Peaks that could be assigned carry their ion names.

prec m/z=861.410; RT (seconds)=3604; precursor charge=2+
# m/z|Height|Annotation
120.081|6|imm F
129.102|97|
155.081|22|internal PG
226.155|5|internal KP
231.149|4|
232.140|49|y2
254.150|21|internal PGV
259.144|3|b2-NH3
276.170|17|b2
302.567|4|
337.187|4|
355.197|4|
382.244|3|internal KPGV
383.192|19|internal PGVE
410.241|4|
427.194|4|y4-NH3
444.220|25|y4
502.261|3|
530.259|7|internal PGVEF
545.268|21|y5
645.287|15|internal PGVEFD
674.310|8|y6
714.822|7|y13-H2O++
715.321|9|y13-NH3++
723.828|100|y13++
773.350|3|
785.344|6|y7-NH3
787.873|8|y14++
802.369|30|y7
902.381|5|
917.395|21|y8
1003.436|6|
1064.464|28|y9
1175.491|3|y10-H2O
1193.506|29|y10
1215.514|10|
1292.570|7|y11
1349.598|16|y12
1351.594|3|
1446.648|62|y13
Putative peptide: FKPGVEFDQETPDGR (confident)
Modifications: none | Molecular formula: C76H112N20O26 | Monoisotopic mass: 1720.8057 Da | Explained intensity: 79% | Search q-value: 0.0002 | Protein: Fatty acid-binding protein, muscle (GEV33_010106, A0A8J6HDJ3) | Protein positions: 67-81 | Neutral mass: 1720.805 Da | Stretches of unproven order: P12-D13, G14-R15

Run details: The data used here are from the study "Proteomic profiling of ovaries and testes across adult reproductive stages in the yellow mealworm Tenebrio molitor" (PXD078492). Species sampled: Tenebrio molitor. Sample details: material: ovary; time: 1 days post-eclosion. The protease here was trypsin. The measurements used Q Exactive HF as the mass spectrometer and HCD for fragmentation.